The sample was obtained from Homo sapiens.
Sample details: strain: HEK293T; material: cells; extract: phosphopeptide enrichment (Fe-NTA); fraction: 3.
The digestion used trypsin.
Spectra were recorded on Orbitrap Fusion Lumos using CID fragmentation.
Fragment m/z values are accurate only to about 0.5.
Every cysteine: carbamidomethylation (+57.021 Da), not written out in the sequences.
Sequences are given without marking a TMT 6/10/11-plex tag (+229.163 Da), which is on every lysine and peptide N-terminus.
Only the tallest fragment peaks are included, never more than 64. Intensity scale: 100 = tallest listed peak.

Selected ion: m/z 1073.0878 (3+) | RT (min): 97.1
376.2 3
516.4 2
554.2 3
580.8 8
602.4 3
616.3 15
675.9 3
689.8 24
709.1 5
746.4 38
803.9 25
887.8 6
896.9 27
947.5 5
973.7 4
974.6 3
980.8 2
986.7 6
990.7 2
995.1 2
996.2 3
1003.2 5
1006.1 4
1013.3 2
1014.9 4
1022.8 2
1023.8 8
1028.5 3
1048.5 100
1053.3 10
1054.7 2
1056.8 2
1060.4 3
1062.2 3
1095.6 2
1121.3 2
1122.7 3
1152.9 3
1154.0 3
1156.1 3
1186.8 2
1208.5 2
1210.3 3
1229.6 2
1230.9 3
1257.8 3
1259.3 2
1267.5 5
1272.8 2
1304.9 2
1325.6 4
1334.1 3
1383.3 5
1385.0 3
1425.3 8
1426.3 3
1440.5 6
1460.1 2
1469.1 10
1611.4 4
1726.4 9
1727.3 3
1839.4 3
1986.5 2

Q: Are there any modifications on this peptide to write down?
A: Affirmative: phosphorylation on S12.

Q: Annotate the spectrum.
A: b5 2+ at 516.4, b6 2+ at 580.8, b7 2+ at 616.3, b8 2+ at 689.8, b9 2+ at 746.4, b10 2+ at 803.9, b11 2+ at 896.9, b14 2+ at 1095.6, b15 2+ at 1152.9, b18 2+ at 1325.6, b19-H3PO4 2+ at 1334.1, b19 2+ at 1383.3, y12 at 1425.3, y12 M+1 at 1426.3, b20 2+ at 1440.5, b21-H2O 2+ at 1460.1, b21 2+ at 1469.1, y13 at 1611.4, y14 at 1726.4, y14 M+1 at 1727.3, y15 at 1839.4, y16 at 1986.5

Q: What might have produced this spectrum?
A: AKDEEEAFLDWS(ph)DDDDDDDDGFD
P(correct): 0.99

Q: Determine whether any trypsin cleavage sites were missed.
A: After K2; 1 in total.

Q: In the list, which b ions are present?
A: b5, b6, b7, b8, b9, b10, b11, b14, b15, b18, b19, b20 and b21.